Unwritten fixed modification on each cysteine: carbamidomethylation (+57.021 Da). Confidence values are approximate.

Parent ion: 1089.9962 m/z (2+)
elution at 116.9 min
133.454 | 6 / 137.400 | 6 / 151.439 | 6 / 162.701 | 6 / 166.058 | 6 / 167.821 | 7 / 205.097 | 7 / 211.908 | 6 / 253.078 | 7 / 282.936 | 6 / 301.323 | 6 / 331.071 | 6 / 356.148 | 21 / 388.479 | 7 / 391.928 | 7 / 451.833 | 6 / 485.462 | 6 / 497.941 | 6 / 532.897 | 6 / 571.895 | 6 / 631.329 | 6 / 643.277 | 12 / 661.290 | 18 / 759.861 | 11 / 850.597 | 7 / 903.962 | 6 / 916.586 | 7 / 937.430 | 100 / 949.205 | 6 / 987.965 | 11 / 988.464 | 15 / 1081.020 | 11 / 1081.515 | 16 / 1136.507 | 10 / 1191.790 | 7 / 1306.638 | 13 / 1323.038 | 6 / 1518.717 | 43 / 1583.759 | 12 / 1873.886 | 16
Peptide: GFTPEEPDGLNNALKDTDM[+15.9949]V
Match confidence: 0.85
Runners-up: none in contention
Modifications: oxidation on M19
Molecular formula: C92H143N23O36S
Monoisotopic mass: 2177.9787 Da
Precursor mass error: -0.4 ppm
Intensity explained: 61%
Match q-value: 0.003
Taxon: Saccharomyces cerevisiae
Annotation: 1136.51 (y10), 1306.64 (y12), 1518.72 (y14), 759.86 (y14 2+), 1873.89 (y17), 937.43 (y17 2+), 987.97 (y18 2+), 205.10 (b2), 661.29 (b6), 1583.76 (b15), 643.28 (b6-H2O), 356.15 (PEE internal), 988.46 (y18 2+ isotope)

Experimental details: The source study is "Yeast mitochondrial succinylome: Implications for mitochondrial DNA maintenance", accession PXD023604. The biological source of the sample is Saccharomyces cerevisiae. The study maps lysine succinylation of proteins in purified mitochondria of Saccharomyces cerevisiae. Mitoplasts from wild type and an LSC1 deletion strain (succinyl-CoA ligase subunit) were analysed in biological triplicates, with anti-succinyllysine enrichment and a protein background aliquot. The enzyme used for digestion was trypsin. Fragmentation was carried out by HCD, with LTQ Orbitrap Elite as the instrument.